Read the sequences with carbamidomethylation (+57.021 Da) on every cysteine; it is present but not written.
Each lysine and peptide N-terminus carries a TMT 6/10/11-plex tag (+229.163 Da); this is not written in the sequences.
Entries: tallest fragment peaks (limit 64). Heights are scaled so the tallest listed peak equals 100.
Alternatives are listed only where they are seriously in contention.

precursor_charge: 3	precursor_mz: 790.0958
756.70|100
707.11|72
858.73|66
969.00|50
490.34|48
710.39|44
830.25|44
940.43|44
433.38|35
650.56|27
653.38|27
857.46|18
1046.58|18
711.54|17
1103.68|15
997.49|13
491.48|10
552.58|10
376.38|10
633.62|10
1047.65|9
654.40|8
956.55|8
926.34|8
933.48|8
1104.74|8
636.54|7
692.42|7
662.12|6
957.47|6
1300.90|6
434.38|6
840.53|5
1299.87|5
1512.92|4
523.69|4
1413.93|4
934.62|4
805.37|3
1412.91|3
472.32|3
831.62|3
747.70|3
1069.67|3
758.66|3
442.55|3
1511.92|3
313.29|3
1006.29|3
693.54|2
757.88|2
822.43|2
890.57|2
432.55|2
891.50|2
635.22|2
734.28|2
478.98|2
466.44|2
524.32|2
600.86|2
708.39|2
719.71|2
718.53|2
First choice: GATCDAQLGPVIVFGYGGK
Confidence: 0.99
Also possible: none found
Error: -0.3 ppm
Explained intensity: 84%
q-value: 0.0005
Protein match: Acetyl-CoA synthetase (PAPYR_6378, A0ABQ8UIG0)
Location: 600-618
Precursor neutral mass: 2367.266 Da
Interpreted peaks:
756.70,b13^2
707.11,b12^2
858.73,b15^2
490.34,y3
710.39,y5
830.25,b14^2
940.43,b16^2
433.38,y2
650.56,b11^2
653.38,y4
857.46,y6
1046.58,b8
711.54,y5 iso1
1103.68,b9
491.48,y3 iso1
552.58,b9^2
376.38,y1
633.62,y10^2
1047.65,b8 iso1
654.40,y4 iso1
956.55,y7
933.48,b7
1104.74,b9 iso1
692.42,y5-H2O
662.12,y11^2
957.47,y7 iso1
434.38,y2 iso1
840.53,y6-NH3
934.62,b7 iso1
805.37,b6
1412.91,b12
472.32,y3-H2O
1069.67,y8
1511.92,b13
1006.29,y17^2
693.54,y5-H2O iso1
734.28,b5
478.98,y7^2
600.86,b10^2

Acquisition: Sample: Paratrimastix pyriformis. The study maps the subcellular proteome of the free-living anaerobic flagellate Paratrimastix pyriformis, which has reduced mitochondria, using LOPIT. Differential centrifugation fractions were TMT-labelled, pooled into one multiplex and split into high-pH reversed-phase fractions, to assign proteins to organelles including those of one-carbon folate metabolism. Differential centrifugation fractions (9 pellets plus cytosol); SP3 trypsin digestion; TMT10plex labelling; pooled and high-pH reversed-phase fractionated into 8 fractions; nanoLC on 50 cm EASY-Spray column, Orbitrap Fusion SPS-MS3. Sample conditions: material: cells; tmt channels: differential centrifugation subcellular fractions (LOPIT). The digestion used trypsin. Run on Orbitrap Fusion, fragmented with CID. Fragment tolerance: 0.5 m/z.